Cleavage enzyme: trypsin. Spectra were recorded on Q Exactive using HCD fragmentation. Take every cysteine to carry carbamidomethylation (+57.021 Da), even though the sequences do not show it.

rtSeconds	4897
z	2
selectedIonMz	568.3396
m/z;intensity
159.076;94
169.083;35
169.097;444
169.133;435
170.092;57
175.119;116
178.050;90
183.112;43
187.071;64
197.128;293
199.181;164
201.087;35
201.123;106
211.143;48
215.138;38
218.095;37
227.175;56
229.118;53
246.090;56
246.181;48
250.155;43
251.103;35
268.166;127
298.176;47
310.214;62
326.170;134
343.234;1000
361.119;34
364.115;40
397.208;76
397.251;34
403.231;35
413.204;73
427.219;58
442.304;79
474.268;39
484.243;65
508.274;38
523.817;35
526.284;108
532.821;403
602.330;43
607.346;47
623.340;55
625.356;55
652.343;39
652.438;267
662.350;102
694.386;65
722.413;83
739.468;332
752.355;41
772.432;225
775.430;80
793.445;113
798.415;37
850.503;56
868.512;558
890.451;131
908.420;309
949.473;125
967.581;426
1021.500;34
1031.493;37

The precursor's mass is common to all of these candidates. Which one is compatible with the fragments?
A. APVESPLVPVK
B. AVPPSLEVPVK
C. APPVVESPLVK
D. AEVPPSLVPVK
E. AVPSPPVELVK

Selected: A, APVESPLVPVK.

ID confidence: very high, 99%
Peak assignments:
246.181,y2
343.234,y3
442.304,y4
652.438,y6
739.468,y7
868.512,y8
967.581,y9
532.821,y10^2+
169.097,b2
268.166,b3
397.208,b4
484.243,b5
793.445,b8
850.503,y8-H2O
523.817,y10-H2O^2+
250.155,b3-H2O
775.430,b8-H2O
169.133,internal-PV-CO
197.128,internal-PV
201.123,internal-VE-CO
211.143,internal-PL
229.118,internal-VE
298.176,internal-SPL
310.214,internal-PLV
326.170,internal-PVE
413.204,internal-PVES
427.219,internal-ESPL
623.340,internal-PVESPL